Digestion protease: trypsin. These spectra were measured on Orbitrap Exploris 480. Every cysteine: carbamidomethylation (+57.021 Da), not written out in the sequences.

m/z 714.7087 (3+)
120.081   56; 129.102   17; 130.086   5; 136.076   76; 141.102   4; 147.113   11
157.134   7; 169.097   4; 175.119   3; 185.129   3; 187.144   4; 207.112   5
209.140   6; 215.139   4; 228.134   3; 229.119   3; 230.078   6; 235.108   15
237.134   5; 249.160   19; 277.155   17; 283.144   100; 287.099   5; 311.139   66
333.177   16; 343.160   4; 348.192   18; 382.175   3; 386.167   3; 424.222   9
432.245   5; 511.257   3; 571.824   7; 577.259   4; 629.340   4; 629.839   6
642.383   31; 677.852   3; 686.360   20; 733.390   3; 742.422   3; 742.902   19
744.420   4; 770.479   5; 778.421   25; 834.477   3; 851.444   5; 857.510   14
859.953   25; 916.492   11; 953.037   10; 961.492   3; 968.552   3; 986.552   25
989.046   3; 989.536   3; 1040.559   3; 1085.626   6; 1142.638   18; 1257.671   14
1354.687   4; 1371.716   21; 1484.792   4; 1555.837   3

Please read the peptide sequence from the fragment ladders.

The precursor ion at m/z 714.7087 carries charge 3+, so its neutral mass is 2141.104 Da.

y ions, from the C-terminus, starting at water plus a proton (19.018):
y1 147.113: +128.095 = K
y? 333.177: +186.064 = possibly W, or A + D, or E + G
y? 432.245: +99.068 = V
y? 642.383: +210.138 = possibly L/I + P
y? 770.479: +128.096 = K
y? 857.510: +87.031 = S
y? 986.552: +129.042 = E
y? 1085.626: +99.074 = V
y? 1142.638: +57.012 = G
y? 1257.671: +115.033 = D
y? 1371.716: +114.045 = N
y? 1484.792: +113.076 = L/I
y? 1555.837: +71.045 = A
Subtract the last y ion from the whole peptide (MH+): 586.27 = residues left unassigned

Starting from a proton (1.007), the b series reads from the N-terminus:
b2 311.139: +310.132 = possibly F + Y
b3 424.222: +113.083 = L/I

Joining the ladders at b 424.222 and y 1555.837: 163.06 = Y

So far the sequence reads [310.132 Da]LYALNDGVESK[210.138 Da]V[186.064 Da]K, with masses in place of the unread parts. I and L are not distinguished.

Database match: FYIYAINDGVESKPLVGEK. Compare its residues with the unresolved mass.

- FY: calculated 310.132, observed 310.132
- PL: calculated 210.137, observed 210.138
- GE: calculated 186.064, observed 186.064
Whole peptide: calculated 2141.104 Da, measured 2141.104.

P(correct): 99%
Identified fragments: {"147.11": "y(1)+", "333.18": "y(3)+", "432.25": "y(4)+", "642.38": "y(6)+", "770.48": "y(7)+", "857.51": "y(8)+", "986.55": "y(9)+", "1085.63": "y(10)+", "1142.64": "y(11)+", "571.82": "y(11)++", "1257.67": "y(12)+", "629.34": "y(12)++", "1371.72": "y(13)+", "686.36": "y(13)++", "1484.79": "y(14)+", "742.90": "y(14)++", "1555.84": "y(15)+", "778.42": "y(15)++", "859.95": "y(16)++", "916.49": "y(17)++", "311.14": "b(2)+", "424.22": "b(3)+", "129.10": "y(1)-H2O+", "130.09": "y(1)-NH3+", "1354.69": "y(13)-NH3+", "677.85": "y(13)-NH3++", "851.44": "y(16)-NH3++", "283.14": "a(2)+", "157.13": "internal AI-CO", "185.13": "internal AI", "207.11": "internal YA-CO", "228.13": "internal IN", "229.12": "internal VE", "230.08": "internal ND", "235.11": "internal YA", "249.16": "internal YI-CO", "277.16": "internal YI", "287.10": "internal NDG", "343.16": "internal IND", "348.19": "internal IYA", "386.17": "internal NDGV", "511.26": "internal YIYA", "120.08": "immonium F", "136.08": "immonium Y", "629.84": "y(12)++ 13C"}